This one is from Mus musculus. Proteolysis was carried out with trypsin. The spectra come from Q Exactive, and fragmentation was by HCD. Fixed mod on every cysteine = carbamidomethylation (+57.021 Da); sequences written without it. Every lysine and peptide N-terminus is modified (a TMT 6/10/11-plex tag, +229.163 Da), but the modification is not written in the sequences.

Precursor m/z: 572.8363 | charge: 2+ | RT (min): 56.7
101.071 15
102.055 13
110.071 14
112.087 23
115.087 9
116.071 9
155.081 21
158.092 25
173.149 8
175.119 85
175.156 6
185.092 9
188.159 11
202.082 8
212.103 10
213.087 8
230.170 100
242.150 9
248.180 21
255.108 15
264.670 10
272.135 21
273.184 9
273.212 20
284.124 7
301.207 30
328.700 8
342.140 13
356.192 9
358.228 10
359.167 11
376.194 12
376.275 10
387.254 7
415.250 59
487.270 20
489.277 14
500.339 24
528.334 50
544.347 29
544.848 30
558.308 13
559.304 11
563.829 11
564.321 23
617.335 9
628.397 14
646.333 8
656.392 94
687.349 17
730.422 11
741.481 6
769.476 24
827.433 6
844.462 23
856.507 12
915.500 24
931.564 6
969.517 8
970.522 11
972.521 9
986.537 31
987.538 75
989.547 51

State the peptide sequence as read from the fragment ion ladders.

The precursor ion at m/z 572.8363 carries charge 2+, so its neutral mass is 1143.658 Da.

y ions read from the C-terminal end; the starting point is water plus a proton (19.018):
y1 175.119: +156.101 = R
y3 376.194: +201.075 = maybe N + S; order not shown
y4 489.277: +113.083 = L/I
y5 617.335: +128.058 = Q
y6 730.422: +113.087 = L/I
y7 844.462: +114.040 = N
Difference between MH+ and the last y ion: 300.20 = A with the terminal +229.16

b series, read from the N-terminus, beginning at a proton (1.007):
b1 301.207: +300.200 = A with the terminal +229.16
b2 415.250: +114.043 = N
b3 528.334: +113.084 = L/I
b4 656.392: +128.058 = Q
b5 769.476: +113.084 = L/I
b6 856.507: +87.031 = S
Beyond the last b ion, up to the whole peptide (MH+, less water): 270.15 = maybe N + R; order not shown

From b 856.507, y 175.119 and the neutral mass: 114.05 = N

It matches ANLQLSNR, which is 1143.656 Da by calculation. Note that the steps do not separate L from I.

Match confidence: confident, 99%
Peak assignments:
ion	m/z
whole tag	230.17
b4	656.39
y1	175.12
b2	415.25
b3	528.33
b1	301.21
y1-NH3	158.09
b5	769.48
a3	500.34
p-NH3++	564.32
Imm-R-NH3	112.09
y7	844.46
y2-NH3	272.14
a1	273.21
Imm-Q	101.07
y4	489.28
a4	628.40
b6	856.51
y3	376.19
y6	730.42
p-H2O++	563.83
y3-NH3	359.17
y5	617.34
int. LQ	242.15
int. NLQ	356.19
int. SN	202.08
a2	387.25
y7-NH3	827.43
a5	741.48